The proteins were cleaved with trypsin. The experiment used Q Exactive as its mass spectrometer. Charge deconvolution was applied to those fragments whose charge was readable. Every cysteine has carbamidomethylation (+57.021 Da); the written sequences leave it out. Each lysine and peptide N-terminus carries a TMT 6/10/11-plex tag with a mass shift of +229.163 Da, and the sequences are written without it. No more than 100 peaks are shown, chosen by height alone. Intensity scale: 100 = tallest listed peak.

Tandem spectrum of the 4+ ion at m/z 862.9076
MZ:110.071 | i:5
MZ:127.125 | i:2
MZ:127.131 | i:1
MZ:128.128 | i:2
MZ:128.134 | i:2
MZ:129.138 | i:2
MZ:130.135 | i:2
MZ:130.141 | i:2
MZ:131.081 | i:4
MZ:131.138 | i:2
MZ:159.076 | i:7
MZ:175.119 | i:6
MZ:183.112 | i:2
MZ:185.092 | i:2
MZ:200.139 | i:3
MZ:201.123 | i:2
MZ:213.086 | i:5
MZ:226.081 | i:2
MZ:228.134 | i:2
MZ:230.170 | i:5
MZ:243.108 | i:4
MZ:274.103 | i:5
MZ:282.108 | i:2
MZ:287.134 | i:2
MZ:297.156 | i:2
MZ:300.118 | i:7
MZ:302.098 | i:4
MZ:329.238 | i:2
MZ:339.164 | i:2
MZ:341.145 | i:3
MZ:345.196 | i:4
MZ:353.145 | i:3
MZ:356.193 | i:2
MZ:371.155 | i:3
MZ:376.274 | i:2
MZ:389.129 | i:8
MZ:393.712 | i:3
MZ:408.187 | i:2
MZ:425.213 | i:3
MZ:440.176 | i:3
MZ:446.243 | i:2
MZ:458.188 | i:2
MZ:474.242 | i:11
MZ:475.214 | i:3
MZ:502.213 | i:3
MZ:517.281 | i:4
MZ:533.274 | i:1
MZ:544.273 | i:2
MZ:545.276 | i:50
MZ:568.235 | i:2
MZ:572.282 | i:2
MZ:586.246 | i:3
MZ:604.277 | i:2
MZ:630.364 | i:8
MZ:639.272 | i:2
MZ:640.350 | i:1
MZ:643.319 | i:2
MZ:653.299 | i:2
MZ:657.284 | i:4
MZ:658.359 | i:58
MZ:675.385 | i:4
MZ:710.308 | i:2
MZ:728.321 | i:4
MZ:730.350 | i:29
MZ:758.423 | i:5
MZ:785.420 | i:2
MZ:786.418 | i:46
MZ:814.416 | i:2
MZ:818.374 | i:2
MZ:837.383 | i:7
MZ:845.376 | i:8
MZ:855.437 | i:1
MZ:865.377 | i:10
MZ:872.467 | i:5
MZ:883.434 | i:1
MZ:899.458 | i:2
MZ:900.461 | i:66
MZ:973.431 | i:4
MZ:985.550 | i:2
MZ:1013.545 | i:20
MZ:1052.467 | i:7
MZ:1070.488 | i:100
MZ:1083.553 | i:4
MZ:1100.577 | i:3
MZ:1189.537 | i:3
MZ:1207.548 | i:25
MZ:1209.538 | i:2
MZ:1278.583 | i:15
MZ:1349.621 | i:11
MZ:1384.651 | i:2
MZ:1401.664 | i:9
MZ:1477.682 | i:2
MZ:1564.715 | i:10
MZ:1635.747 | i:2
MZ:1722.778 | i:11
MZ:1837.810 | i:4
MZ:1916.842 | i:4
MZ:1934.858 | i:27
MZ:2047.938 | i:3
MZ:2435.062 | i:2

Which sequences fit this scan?
#1 DEALQNISADDLPDSASQAAHPQDSAFSYR, confident, 99%

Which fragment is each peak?
y9 (1070.488); b6 (900.461); b4 (658.359); b3 (545.276); b5 (786.418); y6 (730.350); y18 (1934.858); y10 (1207.548); b7 (1013.545); y11 (1278.583); b2 (474.242); y16 (1722.778); y12 (1349.621); y14 (1564.715); b11 (1401.664); internal-SADD (389.129); a4 (630.364); y7 (845.376); internal-PDS (300.118); internal-SA (159.076); y1 (175.119); a5 (758.423); immonium H (110.071); internal-SAD (274.103); internal-PD (213.086); cleaved tag (230.170); a6 (872.467); internal-QN (243.108); b1 (345.196); internal-ADD (302.098); y18-H2O (1916.842); y17 (1837.810); b8-NH3 (1083.553); a3 (517.281); internal-SA-CO (131.081); y8 (973.431); internal-PDSA (371.155); internal-NI-CO (200.139); b8 (1100.577); y10-H2O (1189.537); internal-PQD (341.145); y3 (425.213); internal-PDSASQ (586.246); y19 (2047.938); y23-H2O²⁺ (1209.538); internal-IS-H2O (183.112); internal-IS (201.123); internal-NI (228.134); internal-PDS-H2O (282.108); y4 (572.282); internal-PDSAS (458.188); a7 (985.550); internal-PD-CO (185.092); reporter ion (131.138); y15²⁺ (818.374); reporter ion (130.141); internal-ASQ (287.134); y10²⁺ (604.277); reporter ion (127.125); reporter ion (129.138); reporter ion (128.128); reporter ion (128.134); y13 (1477.682); a2 (446.243); b11-NH3 (1384.651); y3-NH3 (408.187); y15 (1635.747); y5 (643.319); reporter ion (130.135); internal-LQN (356.193); reporter ion (127.131); b6-NH3 (883.434); b4-H2O (640.350)

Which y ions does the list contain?
y1, y3, y4, y5, y6, y7, y8, y9, y10, y11, y12, y13, y14, y15, y16, y17, y18 and y19.

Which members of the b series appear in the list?
b1, b2, b3, b4, b5, b6, b7, b8 and b11.

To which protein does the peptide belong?
GTPase-activating protein and VPS9 domain-containing protein 1 (GAPVD1, Q14C86), residues 1089 to 1118.